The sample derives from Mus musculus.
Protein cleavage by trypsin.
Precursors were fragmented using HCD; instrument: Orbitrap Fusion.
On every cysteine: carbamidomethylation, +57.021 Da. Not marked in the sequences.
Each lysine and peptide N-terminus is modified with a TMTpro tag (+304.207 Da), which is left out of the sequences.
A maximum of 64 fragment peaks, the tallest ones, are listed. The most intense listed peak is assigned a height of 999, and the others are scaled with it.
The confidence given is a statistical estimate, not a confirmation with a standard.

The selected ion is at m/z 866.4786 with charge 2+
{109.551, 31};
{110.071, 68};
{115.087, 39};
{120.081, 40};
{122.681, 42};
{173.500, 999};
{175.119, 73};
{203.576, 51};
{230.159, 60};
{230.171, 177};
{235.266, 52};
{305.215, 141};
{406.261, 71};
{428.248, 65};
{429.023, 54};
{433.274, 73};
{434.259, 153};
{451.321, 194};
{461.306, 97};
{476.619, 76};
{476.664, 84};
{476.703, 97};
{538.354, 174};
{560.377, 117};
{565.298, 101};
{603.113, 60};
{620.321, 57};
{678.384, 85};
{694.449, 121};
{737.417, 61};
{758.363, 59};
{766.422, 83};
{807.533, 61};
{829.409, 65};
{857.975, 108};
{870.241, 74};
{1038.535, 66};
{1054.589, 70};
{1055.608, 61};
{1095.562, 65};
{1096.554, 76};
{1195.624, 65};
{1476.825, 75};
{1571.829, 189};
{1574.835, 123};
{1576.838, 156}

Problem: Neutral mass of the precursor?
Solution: It is 1730.943 Da, since (m/z − 1.00728) × 2 gives that value.

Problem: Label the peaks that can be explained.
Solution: 305.22 -> cleaved tag | 406.26 -> a1 | 434.26 -> b1 | 451.32 -> y1 | 538.35 -> y2 | 565.30 -> b2 | 678.38 -> b3 | 694.45 -> y4 | 807.53 -> y5 | 857.98 -> precursor-17(2+) | 1038.54 -> b6 | 1054.59 -> y7 | 1095.56 -> b7

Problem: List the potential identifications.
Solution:
1. EMISCLGVSK [90%]